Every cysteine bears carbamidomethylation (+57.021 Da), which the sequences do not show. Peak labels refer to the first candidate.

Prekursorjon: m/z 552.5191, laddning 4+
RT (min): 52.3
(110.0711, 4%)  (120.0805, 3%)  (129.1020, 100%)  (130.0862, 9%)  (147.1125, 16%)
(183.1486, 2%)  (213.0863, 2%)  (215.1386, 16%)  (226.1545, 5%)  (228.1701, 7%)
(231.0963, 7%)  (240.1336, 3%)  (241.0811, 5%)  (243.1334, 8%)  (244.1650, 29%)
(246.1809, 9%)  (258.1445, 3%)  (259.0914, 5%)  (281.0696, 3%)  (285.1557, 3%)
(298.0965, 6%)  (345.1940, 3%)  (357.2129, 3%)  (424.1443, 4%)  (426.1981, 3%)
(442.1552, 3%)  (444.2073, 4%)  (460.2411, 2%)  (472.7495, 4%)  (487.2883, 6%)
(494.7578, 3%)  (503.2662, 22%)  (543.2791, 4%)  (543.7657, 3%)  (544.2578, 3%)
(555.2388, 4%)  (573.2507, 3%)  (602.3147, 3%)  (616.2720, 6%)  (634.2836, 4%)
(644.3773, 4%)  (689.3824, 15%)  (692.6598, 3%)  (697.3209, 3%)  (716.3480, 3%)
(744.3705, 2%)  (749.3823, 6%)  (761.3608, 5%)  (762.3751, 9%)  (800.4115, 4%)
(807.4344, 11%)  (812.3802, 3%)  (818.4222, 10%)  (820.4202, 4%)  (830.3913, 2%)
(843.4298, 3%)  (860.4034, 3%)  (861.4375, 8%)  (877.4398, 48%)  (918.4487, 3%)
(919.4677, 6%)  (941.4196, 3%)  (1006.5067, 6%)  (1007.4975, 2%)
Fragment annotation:
147.1125: y(1) +K
246.1809: y(2) +V
689.3824: y(6)
345.1940: y(6)^2
818.4222: y(7) +E
919.4677: y(8) +T
460.2411: y(8)^2
1006.5067: y(9) +S
697.3209: y(12)^2 +EEE
761.3608: y(13)^2 +K
861.4375: y(15)^2 +SL
918.4487: y(16)^2 +N
243.1334: b(2) +IE
573.2507: b(5) +ENS
129.1020: y(1)-18
130.0862: y(1)-17
357.2129: y(3)-18
800.4115: y(7)-18
494.7578: y(9)-18^2
555.2388: b(5)-18
215.1386: a(2)
444.2073: int(ENSL)
Top hit: IEENSLKEEESTEGEKEVK 0.99
Theoretical neutral mass: 2206.0489 Da | Error: -0.7 ppm | Intensity explained: 48% | Bond coverage: 12 of 18 | Taxon: Mus musculus | Observed mass: 2206.047 Da | Stretches of unproven order: I1-E2, G14-E17
Probably mixed in: VKGAFDGSVPK [z=2] - b(2) 228.1701, y(2) 244.1650, y(5) 487.2883, y(6) 602.3147, y(7) 749.3823, b(8) 762.3751, y(8) 820.4202, y(9) 877.4398

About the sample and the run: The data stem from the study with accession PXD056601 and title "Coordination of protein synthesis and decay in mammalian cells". The sample derives from Mus musculus. Proteins were cut into peptides with trypsin. Spectra were recorded on Orbitrap Exploris 480 using HCD fragmentation.